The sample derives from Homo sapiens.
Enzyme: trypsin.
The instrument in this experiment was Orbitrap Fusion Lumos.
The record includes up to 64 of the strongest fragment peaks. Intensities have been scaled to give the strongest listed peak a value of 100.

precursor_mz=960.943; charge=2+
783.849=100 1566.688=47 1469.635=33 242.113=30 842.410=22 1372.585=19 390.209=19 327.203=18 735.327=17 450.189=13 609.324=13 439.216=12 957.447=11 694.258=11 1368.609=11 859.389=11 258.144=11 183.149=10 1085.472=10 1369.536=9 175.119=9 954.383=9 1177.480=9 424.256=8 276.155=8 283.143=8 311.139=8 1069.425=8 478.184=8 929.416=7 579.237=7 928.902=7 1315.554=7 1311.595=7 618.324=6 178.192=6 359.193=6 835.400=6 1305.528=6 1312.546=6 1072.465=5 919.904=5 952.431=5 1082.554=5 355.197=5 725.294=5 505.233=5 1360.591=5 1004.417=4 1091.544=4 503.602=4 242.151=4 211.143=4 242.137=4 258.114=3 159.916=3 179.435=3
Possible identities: {"SGPLPPGGWDDSHLDSAGR": 0.99}
Calculated monoisotopic mass: 1919.8762 Da
Share of listed intensity explained: 56%
Cleavages seen: 11 of 18
Protein match: Acetyl-coenzyme A transporter 1 (SLC33A1, O00400)
Location: 27-45
Peaks accounted for: 175.119 = y(1); 390.209 = y(4); 505.233 = y(5); 618.324 = y(6); 842.410 = y(8); 1072.465 = y(10); 1315.554 = y(12); 1372.585 = y(13); 1469.635 = y(14); 735.327 = y(14) 2+; 1566.688 = y(15); 783.849 = y(15) 2+; 242.113 = b(3); 355.197 = b(4); 327.203 = a(4); 952.431 = prec-NH3 2+; 183.149 = int(PL-CO); 211.143 = int(PL)